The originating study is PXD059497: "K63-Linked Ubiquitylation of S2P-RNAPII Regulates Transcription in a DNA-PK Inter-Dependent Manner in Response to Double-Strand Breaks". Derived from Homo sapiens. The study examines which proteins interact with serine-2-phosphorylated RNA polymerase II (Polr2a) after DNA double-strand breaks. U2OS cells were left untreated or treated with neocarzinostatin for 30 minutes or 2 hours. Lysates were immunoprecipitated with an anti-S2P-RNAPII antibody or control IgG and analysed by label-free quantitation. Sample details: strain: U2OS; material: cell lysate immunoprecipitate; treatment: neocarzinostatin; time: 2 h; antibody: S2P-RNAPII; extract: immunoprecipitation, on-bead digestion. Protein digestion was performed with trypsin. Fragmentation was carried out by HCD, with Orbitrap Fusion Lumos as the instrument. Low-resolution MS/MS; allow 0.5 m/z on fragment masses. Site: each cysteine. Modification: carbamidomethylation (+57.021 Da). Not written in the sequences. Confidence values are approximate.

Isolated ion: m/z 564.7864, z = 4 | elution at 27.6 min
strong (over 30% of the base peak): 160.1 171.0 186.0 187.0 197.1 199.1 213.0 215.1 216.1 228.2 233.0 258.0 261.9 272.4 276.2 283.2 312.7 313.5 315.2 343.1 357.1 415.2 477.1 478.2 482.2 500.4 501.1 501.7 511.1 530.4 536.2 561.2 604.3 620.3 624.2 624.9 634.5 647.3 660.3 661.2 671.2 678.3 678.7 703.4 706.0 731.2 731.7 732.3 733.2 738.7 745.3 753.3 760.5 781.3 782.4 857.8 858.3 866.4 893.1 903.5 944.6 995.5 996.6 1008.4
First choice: AAVDGKEMVTMKELEFSKDK [99%]
Mods: none
Chemical formula: C97H162N24O33S2
Precursor mass error: -0.6 ppm
Backbone bonds with an ion: 11 of 19
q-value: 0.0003
Protein match: ATP-dependent zinc metalloprotease YME1L1 (YME1L1, Q96TA2)
Position in protein: 557-576
Peak annotations:
* 261.9 = y2
* 477.1 = y4
* 624.2 = y5
* 753.3 = y6
* 866.4 = y7
* 995.5 = y8
* 678.7 = y11++
* 857.8 = y14++
* 357.1 = b4
* 671.2 = b7
* 501.7 = b10++